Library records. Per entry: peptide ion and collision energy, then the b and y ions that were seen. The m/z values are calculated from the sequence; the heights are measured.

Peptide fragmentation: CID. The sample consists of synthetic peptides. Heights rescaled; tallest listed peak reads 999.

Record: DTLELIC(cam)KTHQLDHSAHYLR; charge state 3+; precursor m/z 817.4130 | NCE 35
288.203 ... 10 (y(2))
294.666 ... 10 (y(4)(2+))
330.166 ... 30 (b(3))
373.701 ... 20 (y(6)(2+))
442.230 ... 130 (y(7)(2+))
451.266 ... 50 (y(3))
459.209 ... 100 (b(4))
499.744 ... 20 (y(8)(2+))
556.286 ... 40 (y(9)(2+))
572.293 ... 110 (b(5))
588.325 ... 110 (y(4))
606.308 ... 30 (b(10)(2+))
620.315 ... 40 (y(10)(2+))
659.362 ... 160 (y(5))
670.337 ... 130 (b(11)(2+))
685.377 ... 80 (b(6))
688.845 ... 80 (y(11)(2+))
726.879 ... 60 (b(12)(2+))
739.368 ... 220 (y(12)(2+))
746.394 ... 250 (y(6))
784.393 ... 370 (b(13)(2+))
803.416 ... 90 (y(13)(2+))
852.922 ... 100 (b(14)(2+))
883.453 ... 999 (y(7))
896.438 ... 40 (b(15)(2+))
931.957 ... 100 (b(16)(2+))
939.973 ... 589 (y(15)(2+))
973.502 ... 20 (b(8))
996.515 ... 440 (y(16)(2+))
998.480 ... 140 (y(8))
1000.486 ... 70 (b(17)(2+))
1061.036 ... 300 (y(17)(2+))
1074.550 ... 40 (b(9))
1082.018 ... 40 (b(18)(2+))
1111.564 ... 100 (y(9))
1117.579 ... 100 (y(18)(2+))
1138.560 ... 90 (b(19)(2+))
1211.609 ... 40 (b(10))
1239.623 ... 50 (y(10))
1339.667 ... 20 (b(11))
1567.778 ... 40 (b(13))

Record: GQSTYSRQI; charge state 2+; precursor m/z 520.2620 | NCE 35
186.087 ... 354 (b(2))
260.160 ... 83 (y(2))
273.119 ... 146 (b(3))
333.682 ... 21 (y(5)(2+))
374.167 ... 62 (b(4))
390.685 ... 21 (b(7)(2+))
416.262 ... 166 (y(3))
427.722 ... 104 (y(7)(2+))
454.715 ... 603 (b(8)(2+))
491.751 ... 21 (y(8)(2+))
503.294 ... 937 (y(4))
537.230 ... 104 (b(5))
624.262 ... 42 (b(6))
666.357 ... 458 (y(5))
767.405 ... 416 (y(6))
780.363 ... 250 (b(7))
854.437 ... 999 (y(7))
908.422 ... 83 (b(8))

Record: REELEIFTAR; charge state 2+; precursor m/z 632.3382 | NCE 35
246.156 ... 50 (y(2))
286.151 ... 170 (b(2))
329.164 ... 30 (b(5)(2+))
347.204 ... 50 (y(3))
415.194 ... 430 (b(3))
459.240 ... 40 (b(7)(2+))
494.272 ... 170 (y(4))
509.764 ... 90 (b(8)(2+))
528.278 ... 130 (b(4))
607.356 ... 999 (y(5))
657.320 ... 919 (b(5))
736.399 ... 180 (y(6))
770.404 ... 569 (b(6))
849.483 ... 779 (y(7))
917.473 ... 480 (b(7))
978.525 ... 380 (y(8))
1018.520 ... 260 (b(8))
1089.557 ... 619 (b(9))
1107.568 ... 549 (y(9))

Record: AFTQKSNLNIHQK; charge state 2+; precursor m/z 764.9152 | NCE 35
275.171 ... 90 (y(2))
320.160 ... 60 (b(3))
389.198 ... 50 (b(7)(2+))
412.230 ... 340 (y(3))
448.219 ... 80 (b(4))
477.262 ... 20 (y(8)(2+))
502.762 ... 70 (b(9)(2+))
525.314 ... 150 (y(4))
541.309 ... 100 (y(9)(2+))
559.304 ... 70 (b(10)(2+))
576.314 ... 80 (b(5))
605.339 ... 210 (y(10)(2+))
627.833 ... 160 (b(11)(2+))
639.357 ... 270 (y(5))
655.862 ... 490 (y(11)(2+))
663.346 ... 110 (b(6))
691.862 ... 669 (b(12)(2+))
729.397 ... 220 (y(12)(2+))
752.441 ... 160 (y(6))
777.389 ... 50 (b(7))
866.484 ... 220 (y(7))
890.473 ... 180 (b(8))
953.516 ... 999 (y(8))
1004.516 ... 50 (b(9))
1081.611 ... 380 (y(9))
1117.600 ... 310 (b(10))
1209.670 ... 50 (y(10))
1254.659 ... 320 (b(11))
1310.718 ... 60 (y(11))

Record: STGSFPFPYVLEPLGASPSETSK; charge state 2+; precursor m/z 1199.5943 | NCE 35
480.209 ... 10 (b(5))
648.320 ... 170 (y(6))
724.330 ... 40 (b(7))
735.352 ... 170 (y(7))
806.389 ... 40 (y(8))
821.383 ... 10 (b(8))
837.933 ... 70 (y(16)(2+))
863.411 ... 150 (y(9))
911.467 ... 10 (y(17)(2+))
959.993 ... 480 (y(18)(2+))
976.495 ... 30 (y(10))
984.446 ... 30 (b(9))
1033.528 ... 210 (y(19)(2+))
1073.547 ... 999 (y(11))
1077.044 ... 20 (y(20)(2+))
1083.515 ... 70 (b(10))
1105.554 ... 40 (y(21)(2+))
1156.078 ... 10 (y(22)(2+))
1202.590 ... 30 (y(12))
1315.674 ... 400 (y(13))
1325.641 ... 150 (b(12))
1414.742 ... 200 (y(14))
1535.778 ... 40 (b(14))
1577.806 ... 30 (y(15))
1592.800 ... 10 (b(15))
1663.837 ... 50 (b(16))
1674.859 ... 470 (y(16))
1750.869 ... 50 (b(17))
1821.927 ... 40 (y(17))
1918.980 ... 180 (y(18))

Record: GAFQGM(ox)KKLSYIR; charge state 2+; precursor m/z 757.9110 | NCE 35
276.134 ... 220 (b(3))
288.203 ... 70 (y(2))
404.193 ... 50 (b(4))
451.266 ... 200 (y(3))
454.290 ... 30 (y(7)(2+))
461.214 ... 70 (b(5))
527.807 ... 70 (y(8)(2+))
532.781 ... 10 (b(10)(2+))
538.298 ... 709 (y(4))
556.318 ... 190 (y(9)(2+))
608.250 ... 80 (b(6))
614.313 ... 10 (b(11)(2+))
620.348 ... 190 (y(10)(2+))
651.382 ... 939 (y(5))
670.855 ... 70 (b(12)(2+))
693.882 ... 689 (y(11)(2+))
729.400 ... 260 (y(12)(2+))
736.345 ... 110 (b(7))
779.477 ... 999 (y(6))
864.440 ... 190 (b(8))
907.572 ... 509 (y(7))
977.524 ... 180 (b(9))
1054.608 ... 110 (y(8))
1064.556 ... 90 (b(10))
1111.629 ... 500 (y(9))
1227.619 ... 50 (b(11))
1239.688 ... 80 (y(10))
1340.703 ... 180 (b(12))

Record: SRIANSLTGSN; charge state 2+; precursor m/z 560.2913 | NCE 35
220.093 ... 121 (y(2))
244.140 ... 61 (b(2))
277.114 ... 242 (y(3))
357.224 ... 111 (b(3))
378.162 ... 605 (y(4))
422.238 ... 20 (b(8)(2+))
428.262 ... 212 (b(4))
450.749 ... 50 (b(9)(2+))
491.246 ... 232 (y(5))
494.265 ... 313 (b(10)(2+))
542.305 ... 949 (b(5))
578.278 ... 91 (y(6))
629.337 ... 262 (b(6))
692.321 ... 81 (y(7))
742.421 ... 999 (b(7))
763.358 ... 101 (y(8))
843.468 ... 626 (b(8))
876.442 ... 81 (y(9))
900.490 ... 161 (b(9))
987.522 ... 434 (b(10))

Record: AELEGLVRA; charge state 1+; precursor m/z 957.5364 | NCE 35
314.171 ... 20 (b(3))
500.235 ... 30 (b(5))
515.330 ... 599 (y(5))
613.319 ... 70 (b(6))
644.373 ... 20 (y(6))
712.388 ... 40 (b(7))
757.457 ... 999 (y(7))
868.489 ... 240 (b(8))
886.499 ... 829 (y(8))

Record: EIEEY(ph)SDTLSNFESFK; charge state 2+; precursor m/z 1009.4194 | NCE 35
381.213 ... 100 (y(3))
501.219 ... 10 (b(4))
510.256 ... 70 (y(4))
594.283 ... 20 (y(10)(2+))
637.799 ... 10 (y(11)(2+))
657.324 ... 150 (y(5))
744.249 ... 60 (b(5))
759.313 ... 10 (y(12)(2+))
771.367 ... 240 (y(6))
823.835 ... 90 (y(13)(2+))
831.281 ... 40 (b(6))
858.399 ... 999 (y(7))
888.356 ... 200 (y(14)(2+))
944.898 ... 30 (y(15)(2+))
946.308 ... 100 (b(7))
971.483 ... 290 (y(8))
1047.355 ... 110 (b(8))
1072.531 ... 180 (y(9))
1160.439 ... 260 (b(9))
1187.558 ... 90 (y(10))
1247.472 ... 40 (b(10))
1274.590 ... 270 (y(11))
1361.514 ... 40 (b(11))
1508.583 ... 50 (b(12))
1517.620 ... 90 (y(12))
1637.625 ... 60 (b(13))
1646.662 ... 30 (y(13))
1724.657 ... 20 (b(14))
1775.705 ... 10 (y(14))
1871.726 ... 10 (b(15))

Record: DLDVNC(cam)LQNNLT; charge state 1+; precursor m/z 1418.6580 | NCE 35
589.294 ... 30 (y(5))
702.378 ... 20 (y(6))
717.287 ... 20 (b(6))
830.371 ... 60 (b(7))
862.409 ... 40 (y(7))
958.430 ... 130 (b(8))
976.452 ... 70 (y(8))
1072.473 ... 80 (b(9))
1075.520 ... 30 (y(9))
1186.516 ... 160 (b(10))
1190.547 ... 40 (y(10))
1299.600 ... 999 (b(11))

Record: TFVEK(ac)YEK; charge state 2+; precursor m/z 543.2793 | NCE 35
249.123 ... 310 (b(2))
276.155 ... 20 (y(2))
348.192 ... 90 (b(3))
419.221 ... 60 (y(6)(2+))
439.219 ... 50 (y(3))
477.234 ... 50 (b(4))
492.755 ... 20 (y(7)(2+))
609.324 ... 80 (y(4))
647.340 ... 30 (b(5))
738.367 ... 300 (y(5))
810.403 ... 20 (b(6))
837.435 ... 999 (y(6))
939.446 ... 80 (b(7))
984.504 ... 10 (y(7))

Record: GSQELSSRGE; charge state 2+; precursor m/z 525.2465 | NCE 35
205.082 ... 240 (y(2))
273.119 ... 30 (b(3))
324.669 ... 40 (y(6)(2+))
361.183 ... 130 (y(3))
402.162 ... 160 (b(4))
423.209 ... 80 (b(8)(2+))
448.215 ... 460 (y(4))
451.720 ... 130 (b(9)(2+))
453.220 ... 310 (y(8)(2+))
496.736 ... 230 (y(9)(2+))
515.246 ... 709 (b(5))
535.247 ... 999 (y(5))
602.278 ... 190 (b(6))
648.331 ... 320 (y(6))
689.310 ... 40 (b(7))
777.374 ... 220 (y(7))
845.411 ... 639 (b(8))
902.433 ... 150 (b(9))

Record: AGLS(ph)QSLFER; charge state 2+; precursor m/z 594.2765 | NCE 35
175.119 ... 80 (y(1))
242.150 ... 90 (b(3))
304.162 ... 350 (y(2))
326.177 ... 120 (y(5)(2+))
390.206 ... 10 (y(6)(2+))
409.148 ... 40 (b(4))
451.230 ... 999 (y(3))
473.705 ... 30 (y(7)(2+))
530.247 ... 170 (y(8)(2+))
537.207 ... 290 (b(5))
558.758 ... 130 (y(9)(2+))
564.314 ... 350 (y(4))
624.239 ... 40 (b(6))
651.346 ... 809 (y(5))
737.323 ... 70 (b(7))
779.405 ... 260 (y(6))
884.391 ... 40 (b(8))
946.403 ... 270 (y(7))
1013.434 ... 30 (b(9))